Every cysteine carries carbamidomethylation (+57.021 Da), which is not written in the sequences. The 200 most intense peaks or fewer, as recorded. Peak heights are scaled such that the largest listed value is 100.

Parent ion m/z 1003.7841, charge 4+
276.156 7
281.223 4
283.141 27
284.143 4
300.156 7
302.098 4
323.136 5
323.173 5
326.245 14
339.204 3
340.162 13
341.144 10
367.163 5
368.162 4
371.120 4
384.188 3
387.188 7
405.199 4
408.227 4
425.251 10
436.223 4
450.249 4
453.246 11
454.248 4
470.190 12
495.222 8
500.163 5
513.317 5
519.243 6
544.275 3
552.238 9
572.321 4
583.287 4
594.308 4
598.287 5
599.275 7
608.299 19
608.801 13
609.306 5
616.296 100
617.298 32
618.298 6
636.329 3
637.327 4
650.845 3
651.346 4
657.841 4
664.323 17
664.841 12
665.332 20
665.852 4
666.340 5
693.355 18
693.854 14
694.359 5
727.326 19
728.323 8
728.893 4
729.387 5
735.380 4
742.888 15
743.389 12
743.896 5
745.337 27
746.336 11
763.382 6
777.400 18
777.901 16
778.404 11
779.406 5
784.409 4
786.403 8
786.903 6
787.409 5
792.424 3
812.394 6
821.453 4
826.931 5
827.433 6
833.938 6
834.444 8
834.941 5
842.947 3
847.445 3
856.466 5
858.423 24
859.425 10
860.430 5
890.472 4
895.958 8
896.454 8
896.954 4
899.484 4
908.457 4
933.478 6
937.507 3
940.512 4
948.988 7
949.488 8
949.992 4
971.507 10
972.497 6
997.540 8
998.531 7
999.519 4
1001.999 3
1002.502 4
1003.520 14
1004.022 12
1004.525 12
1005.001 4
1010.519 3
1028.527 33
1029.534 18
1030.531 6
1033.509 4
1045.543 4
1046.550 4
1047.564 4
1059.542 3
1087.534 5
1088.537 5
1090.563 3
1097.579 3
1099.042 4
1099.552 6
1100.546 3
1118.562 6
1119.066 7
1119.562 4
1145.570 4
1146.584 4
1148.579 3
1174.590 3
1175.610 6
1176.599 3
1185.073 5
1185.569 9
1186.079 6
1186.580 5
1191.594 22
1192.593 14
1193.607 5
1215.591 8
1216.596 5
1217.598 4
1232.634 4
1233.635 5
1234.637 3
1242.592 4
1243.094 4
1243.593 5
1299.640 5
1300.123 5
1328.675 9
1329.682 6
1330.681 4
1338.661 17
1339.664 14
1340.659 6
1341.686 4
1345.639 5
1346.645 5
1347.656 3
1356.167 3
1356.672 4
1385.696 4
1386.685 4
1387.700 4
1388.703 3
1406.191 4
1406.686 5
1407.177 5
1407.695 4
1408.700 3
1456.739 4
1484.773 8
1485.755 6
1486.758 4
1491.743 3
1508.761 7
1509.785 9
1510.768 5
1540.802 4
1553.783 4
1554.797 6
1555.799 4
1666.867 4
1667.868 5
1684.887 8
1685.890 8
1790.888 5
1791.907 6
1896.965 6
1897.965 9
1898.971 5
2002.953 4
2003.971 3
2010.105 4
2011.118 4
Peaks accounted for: 276.16 [y2]; 283.14 [int(PGQ)]; 284.14 [int(PGQ) isotope]; 323.14 [int(EPN-H2O)]; 323.17 [int(PGPA)]; 326.25 [b3]; 340.16 [int(PGQG)]; 341.14 [int(EPN)]; 367.16 [int(PDPG)]; 368.16 [int(FYG)]; 387.19 [y3-H2O]; 405.20 [y3]; 453.25 [int(PGQGL)]; 454.25 [int(PGQGL) isotope]; 470.19 [int(EPNE)]; 495.22 [int(PDPGQ)]; 519.24 [y4]; 552.24 [int(PDPGQG)]; 598.29 [y5-H2O]; 616.30 [y5]; 617.30 [y5 isotope]; 618.30 [y5 2nd isotope]; 727.33 [y6-H2O]; 728.32 [y6-H2O isotope]; 745.34 [y6]; 746.34 [y6 isotope]; 858.42 [y7]; 859.43 [y7 isotope]; 860.43 [y7 2nd isotope]; 895.96 [y16++]; 896.45 [y16++ isotope]; 896.95 [y16++ 2nd isotope]; 940.51 [b20-NH3++]; 971.51 [y8]; 999.52 [precursor-NH3++++]; 1002.00 [y18++]; 1002.50 [y18++ isotope]; 1010.52 [y9-H2O]; 1028.53 [y9]; 1029.53 [y9 isotope]; 1030.53 [y9 2nd isotope]; 1191.59 [y10]; 1192.59 [y10 isotope]; 1338.66 [y11]; 1339.66 [y11 isotope]; 1340.66 [y11 2nd isotope]; 1491.74 [y13-NH3]; 1508.76 [y13]; 1790.89 [y16]; 1791.91 [y16 isotope]; 2010.11 [b21]; 2011.12 [b21 isotope]
Best candidate: IIVPGPAGFHPPSAAQLGVSLPDPGQGLFYGLLEPNEEK - 90%
Modifications: none
Formula: C186H283N45O54
Error: +7.2 ppm
Backbone bonds with an ion: 14 of 38
Species: Nitrospira moscoviensis
Neutral mass: 4011.107 Da

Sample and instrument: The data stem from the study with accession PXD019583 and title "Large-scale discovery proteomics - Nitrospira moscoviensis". The sample was obtained from Nitrospira moscoviensis. Recorded for this sample: strain: M-1; genome: NZ_CP011801.1; material: cells; medium: NOB mineral salts medium with nitrite; setting: membrane bioreactor, steady state; extract: membrane protein fraction (DDM solubilised). The digest was prepared with trypsin. The spectra were recorded on Q Exactive.